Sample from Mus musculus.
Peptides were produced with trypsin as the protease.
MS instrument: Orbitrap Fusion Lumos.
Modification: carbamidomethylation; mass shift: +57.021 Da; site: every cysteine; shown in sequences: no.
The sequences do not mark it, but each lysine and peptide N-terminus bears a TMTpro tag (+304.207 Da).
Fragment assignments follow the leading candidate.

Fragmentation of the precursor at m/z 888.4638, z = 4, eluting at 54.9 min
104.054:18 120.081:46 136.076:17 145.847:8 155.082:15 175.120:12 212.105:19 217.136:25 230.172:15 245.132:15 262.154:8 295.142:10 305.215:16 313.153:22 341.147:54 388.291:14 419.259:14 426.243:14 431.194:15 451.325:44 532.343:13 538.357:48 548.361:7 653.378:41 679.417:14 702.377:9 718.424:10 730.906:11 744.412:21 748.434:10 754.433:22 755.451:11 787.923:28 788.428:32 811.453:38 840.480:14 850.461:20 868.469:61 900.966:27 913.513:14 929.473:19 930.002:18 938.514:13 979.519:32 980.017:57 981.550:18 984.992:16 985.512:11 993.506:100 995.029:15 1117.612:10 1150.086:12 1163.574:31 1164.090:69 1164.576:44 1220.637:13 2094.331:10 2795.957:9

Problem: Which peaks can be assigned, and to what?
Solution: {"451.325": "y1 +K", "538.357": "y2 +S", "653.378": "y3 +D", "754.433": "y4 +T", "811.453": "y5 +G", "868.469": "y6 +G", "981.550": "y7 +L", "419.259": "b1 +N", "532.343": "b2 +I", "679.417": "b3 +F", "913.513": "b5 +SF", "787.923": "b10^2", "900.966": "b12^2 +PE", "929.473": "b13^2 +G", "993.506": "b14^2 +Q", "1163.574": "b18^2", "850.461": "y6-H2O", "748.434": "b4-H2O", "984.992": "b14-NH3^2", "155.082": "int. PG", "212.105": "int. PGG", "217.136": "int. LM-CO", "245.132": "int. LM", "341.147": "int. PGGE", "431.194": "int. GELM", "104.054": "immonium M", "120.081": "immonium F", "136.076": "immonium Y", "305.215": "whole tag", "788.428": "b10^2+i"}

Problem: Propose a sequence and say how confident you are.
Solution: NIFSFYLNRDPEGQPGGELMLGGTDSK (prob. 99%)

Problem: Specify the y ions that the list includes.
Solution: y1, y2, y3, y4, y5, y6 and y7.

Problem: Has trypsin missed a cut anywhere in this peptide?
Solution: 1: after R9.